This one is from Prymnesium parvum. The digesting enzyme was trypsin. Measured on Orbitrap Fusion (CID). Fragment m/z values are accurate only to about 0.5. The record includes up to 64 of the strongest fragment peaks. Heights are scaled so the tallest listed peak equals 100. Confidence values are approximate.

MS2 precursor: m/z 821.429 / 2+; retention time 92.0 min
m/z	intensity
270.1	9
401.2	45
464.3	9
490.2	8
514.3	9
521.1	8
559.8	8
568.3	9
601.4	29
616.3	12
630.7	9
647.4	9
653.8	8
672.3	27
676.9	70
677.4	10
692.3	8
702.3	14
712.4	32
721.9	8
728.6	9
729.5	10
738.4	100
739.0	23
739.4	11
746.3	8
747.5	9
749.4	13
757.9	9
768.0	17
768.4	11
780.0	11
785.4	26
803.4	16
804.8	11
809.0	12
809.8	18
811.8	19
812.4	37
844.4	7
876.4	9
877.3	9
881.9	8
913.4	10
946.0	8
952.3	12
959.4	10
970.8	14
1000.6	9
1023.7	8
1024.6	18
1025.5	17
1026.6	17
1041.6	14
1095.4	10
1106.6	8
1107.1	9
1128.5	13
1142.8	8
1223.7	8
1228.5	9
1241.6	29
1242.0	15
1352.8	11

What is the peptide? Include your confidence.
AFAPNDLQLASLPER
Confidence in the match: 0.99

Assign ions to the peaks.
676.9 = y12++, 401.2 = y3, 812.4 = prec-H2O++, 712.4 = y13++, 1241.6 = b12, 601.4 = y5, 672.3 = y6, 785.4 = y7, 1026.6 = y9, 1041.6 = b10, 1128.5 = b11, 616.3 = b6, 1352.8 = y12, 913.4 = y8, 729.5 = b7, 514.3 = y4, 1223.7 = b12-H2O

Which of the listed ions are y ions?
y3, y4, y5, y6, y7, y8, y9, y12 and y13.